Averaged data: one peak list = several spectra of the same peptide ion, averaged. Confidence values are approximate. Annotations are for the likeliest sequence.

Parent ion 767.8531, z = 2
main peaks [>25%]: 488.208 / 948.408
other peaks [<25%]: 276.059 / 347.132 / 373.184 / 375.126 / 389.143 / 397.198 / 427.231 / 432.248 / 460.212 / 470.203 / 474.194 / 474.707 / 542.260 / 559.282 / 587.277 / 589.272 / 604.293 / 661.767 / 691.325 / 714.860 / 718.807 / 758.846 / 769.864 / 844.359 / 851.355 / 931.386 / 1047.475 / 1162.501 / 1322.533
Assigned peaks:
m/z 432.248: y4
m/z 604.293: y6
m/z 691.325: y7
m/z 851.355: y8
m/z 948.408: y9
m/z 474.707: y9++
m/z 1047.475: y10
m/z 1162.501: y11
m/z 1322.533: y12
m/z 661.767: y12++
m/z 373.184: b3
m/z 488.208: b4
m/z 587.277: b5
m/z 844.359: b7
m/z 931.386: b8
m/z 470.203: b4-H2O
m/z 460.212: a4
m/z 559.282: a5
m/z 758.846: precursor-H2O++
m/z 276.059: internal C(+57.02)D
m/z 375.126: internal C(+57.02)DV
m/z 389.143: internal LC(+57.02)D
Proposed sequence: VLC(+57.02)DVPC(+57.02)SGDGTVR, probability 0.99
Mods: carbamidomethylation on C3 and carbamidomethylation on C7
Calculated monoisotopic mass: 1533.6916 Da
Share of listed intensity explained: 88%
Bonds covered: 8 of 13

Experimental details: The sample originates from Zea mays. Precursor fragmentation: CID.